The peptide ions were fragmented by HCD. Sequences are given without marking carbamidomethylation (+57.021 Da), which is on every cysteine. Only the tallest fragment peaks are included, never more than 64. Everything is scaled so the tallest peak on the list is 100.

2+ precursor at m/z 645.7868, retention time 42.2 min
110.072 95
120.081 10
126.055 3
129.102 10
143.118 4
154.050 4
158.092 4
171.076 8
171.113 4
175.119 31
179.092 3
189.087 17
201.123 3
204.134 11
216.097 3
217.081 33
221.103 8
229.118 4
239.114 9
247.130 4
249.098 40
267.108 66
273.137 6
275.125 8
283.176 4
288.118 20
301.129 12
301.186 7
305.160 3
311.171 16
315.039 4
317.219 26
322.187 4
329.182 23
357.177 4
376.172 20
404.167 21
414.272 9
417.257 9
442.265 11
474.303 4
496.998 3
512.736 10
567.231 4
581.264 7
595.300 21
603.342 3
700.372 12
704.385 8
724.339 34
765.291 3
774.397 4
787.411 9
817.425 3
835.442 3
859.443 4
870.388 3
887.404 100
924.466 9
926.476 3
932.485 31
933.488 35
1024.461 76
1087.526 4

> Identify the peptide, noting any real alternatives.
[+42.0106]-SHHYESWFR
Certainty: confident, 99%

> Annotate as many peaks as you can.
y6 = 887.404, H immonium = 110.072, y7 = 1024.461, b2 = 267.108, b2-H2O = 249.098, y5 = 724.339, int. ES = 217.081, y1 = 175.119, b3 = 404.167, y4 = 595.300, a3 = 376.172, int. ES-CO = 189.087, int. HY = 301.129, F immonium = 120.081, y7++ = 512.736, a2 = 239.114, int. HH = 275.125, y8++ = 581.264, int. HY-CO = 273.137, b4 = 567.231, y1-NH3 = 158.092, y2 = 322.187, int. HH-CO = 247.130, y2-NH3 = 305.160, b6-H2O = 765.291